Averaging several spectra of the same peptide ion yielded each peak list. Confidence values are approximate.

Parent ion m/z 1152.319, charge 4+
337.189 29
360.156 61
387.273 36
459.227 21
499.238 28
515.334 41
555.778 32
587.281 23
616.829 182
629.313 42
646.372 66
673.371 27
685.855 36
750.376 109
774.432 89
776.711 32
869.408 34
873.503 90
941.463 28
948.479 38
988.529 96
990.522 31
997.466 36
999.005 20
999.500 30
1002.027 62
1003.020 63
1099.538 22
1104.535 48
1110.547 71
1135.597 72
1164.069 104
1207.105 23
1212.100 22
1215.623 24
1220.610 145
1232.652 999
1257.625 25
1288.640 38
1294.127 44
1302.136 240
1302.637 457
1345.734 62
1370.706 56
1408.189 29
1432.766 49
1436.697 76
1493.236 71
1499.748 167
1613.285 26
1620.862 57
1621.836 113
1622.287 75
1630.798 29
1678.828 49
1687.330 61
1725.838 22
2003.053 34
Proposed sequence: FADRNQHQIFLEPEGLTSN[Deamidated]EIYPN[Deamidated]GISTSLPFDVQMQIVR
Chance of being right: 0.99
Modifications: deamidation on N19 and deamidation on N24
Calculated monoisotopic mass: 4605.2486 Da
Intensity explained: 75%
Bond coverage: 22 of 39
Protein match: tRNA uridine 5-carboxymethylaminomethyl modification enzyme MnmG (mnmG, P0A6U3)
Protein positions: 287-326
Order not shown by the fragments: F1-H7, P13-E14, G15-L16, S18-E20, I21-Y22, P23-I26, S27-T28, I38-R40
What each peak is: 387.27 is y3, 515.33 is y4, 646.37 is y5, 774.43 is y6, 873.50 is y7, 988.53 is y8, 1135.60 is y9, 1232.65 is y10, 616.83 is y10++, 1345.73 is y11, 673.37 is y11++, 1432.77 is y12, 1620.86 is y14, 2003.05 is y18, 1002.03 is y18++, 869.41 is b7, 997.47 is b8, 499.24 is b8++, 1110.55 is b9, 555.78 is b9++, 1257.63 is b10, 629.31 is b10++, 1370.71 is b11, 685.86 is b11++, 1499.75 is b12, 750.38 is b12++, 1725.84 is b14, 948.48 is b16++, 999.01 is b17++, 776.71 is b20+++, 1302.64 is b22++, 1215.62 is y10-NH3, 1212.10 is b21-H2O++, 1294.13 is b22-NH3++, 1622.29 is b29-H2O++, 1678.83 is b30-H2O++, 360.16 is internal-PFD, 459.23 is internal-PFDV, 587.28 is internal-PFDVQ, 999.50 is b17++ 13C

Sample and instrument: Taxon: Escherichia coli. Fragmentation | HCD.